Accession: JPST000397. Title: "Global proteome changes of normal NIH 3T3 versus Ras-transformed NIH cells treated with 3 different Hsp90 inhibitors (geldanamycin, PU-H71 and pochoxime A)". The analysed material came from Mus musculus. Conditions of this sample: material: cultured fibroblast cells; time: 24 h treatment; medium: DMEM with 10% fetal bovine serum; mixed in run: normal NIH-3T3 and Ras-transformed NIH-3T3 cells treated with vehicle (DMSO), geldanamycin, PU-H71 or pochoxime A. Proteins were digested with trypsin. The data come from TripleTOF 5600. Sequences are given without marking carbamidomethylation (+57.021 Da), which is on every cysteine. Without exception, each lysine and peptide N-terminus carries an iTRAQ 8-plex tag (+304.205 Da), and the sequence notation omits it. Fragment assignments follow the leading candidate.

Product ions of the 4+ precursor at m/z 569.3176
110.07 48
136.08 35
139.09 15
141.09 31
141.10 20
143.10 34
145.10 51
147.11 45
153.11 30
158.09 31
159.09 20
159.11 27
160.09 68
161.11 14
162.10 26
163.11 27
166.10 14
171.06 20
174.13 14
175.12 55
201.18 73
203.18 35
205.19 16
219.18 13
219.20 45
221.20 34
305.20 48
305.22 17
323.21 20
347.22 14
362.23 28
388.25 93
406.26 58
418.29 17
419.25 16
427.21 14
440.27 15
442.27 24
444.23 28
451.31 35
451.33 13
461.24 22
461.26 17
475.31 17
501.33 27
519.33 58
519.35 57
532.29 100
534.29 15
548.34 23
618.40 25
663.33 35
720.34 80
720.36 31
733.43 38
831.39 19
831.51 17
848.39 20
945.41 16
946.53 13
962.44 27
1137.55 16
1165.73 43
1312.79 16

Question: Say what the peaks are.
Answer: y(1) (175.12), y(4) (461.24), y(5) (532.29), y(6) (663.33), y(7) (720.34), y(8) (848.39), y(9) (962.44), b(1) (406.26), b(2) (519.35), b(3) (618.40), b(4) (733.43), b(5) (1165.73), b(6) (1312.79), y(1)-NH3 (158.09), y(4)-NH3 (444.23), y(8)-NH3 (831.39), y(9)-NH3 (945.41), b(2)-H2O (501.33)

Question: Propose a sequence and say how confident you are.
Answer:
  TLVDKFNQGMANTAR, probability 0.99